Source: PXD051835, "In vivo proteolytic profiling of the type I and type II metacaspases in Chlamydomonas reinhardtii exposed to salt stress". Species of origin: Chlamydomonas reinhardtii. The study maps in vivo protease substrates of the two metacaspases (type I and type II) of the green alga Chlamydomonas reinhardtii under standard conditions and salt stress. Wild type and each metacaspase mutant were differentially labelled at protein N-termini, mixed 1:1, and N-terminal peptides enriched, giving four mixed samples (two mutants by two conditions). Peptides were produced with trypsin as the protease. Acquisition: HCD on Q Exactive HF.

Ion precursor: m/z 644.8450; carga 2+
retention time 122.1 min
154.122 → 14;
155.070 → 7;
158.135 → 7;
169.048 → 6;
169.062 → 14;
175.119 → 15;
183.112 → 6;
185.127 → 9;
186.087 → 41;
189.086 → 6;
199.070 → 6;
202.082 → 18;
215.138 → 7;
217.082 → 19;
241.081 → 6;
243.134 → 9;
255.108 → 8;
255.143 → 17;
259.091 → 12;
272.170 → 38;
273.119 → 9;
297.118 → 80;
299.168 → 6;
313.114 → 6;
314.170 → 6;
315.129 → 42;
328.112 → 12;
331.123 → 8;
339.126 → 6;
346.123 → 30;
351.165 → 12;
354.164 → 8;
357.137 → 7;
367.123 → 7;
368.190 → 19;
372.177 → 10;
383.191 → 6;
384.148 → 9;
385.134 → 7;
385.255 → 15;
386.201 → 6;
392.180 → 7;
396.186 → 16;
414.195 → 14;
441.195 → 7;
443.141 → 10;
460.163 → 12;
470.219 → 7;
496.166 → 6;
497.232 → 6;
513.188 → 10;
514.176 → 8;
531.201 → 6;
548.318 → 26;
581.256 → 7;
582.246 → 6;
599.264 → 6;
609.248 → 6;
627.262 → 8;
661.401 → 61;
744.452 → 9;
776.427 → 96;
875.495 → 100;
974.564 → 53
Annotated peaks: y1 +R 175.119; y2 +P 272.170; y3 +I 385.255; y4 +Y 548.318; y5 +L 661.401; y6 +D 776.427; y7 +V 875.495; y8 +V 974.564; b3 +EGQ 315.129; b4 +V 414.195; y2-NH3 255.143; b2-H2O 169.062; b3-H2O 297.118; b4-H2O 396.186; a4 386.201; int GQ 186.087; int VVD 314.170; int DLY 392.180
Candidate peptides:
1. EGQVVDLYIPR [0.99]
PTMs: none
Elemental formula: C58H93N15O18
Calculated monoisotopic mass: 1287.6823 Da
Observed mass: 1287.675 Da
Specificity: one end was not made by the enzyme
Residues whose order the peaks leave open: E1-Q3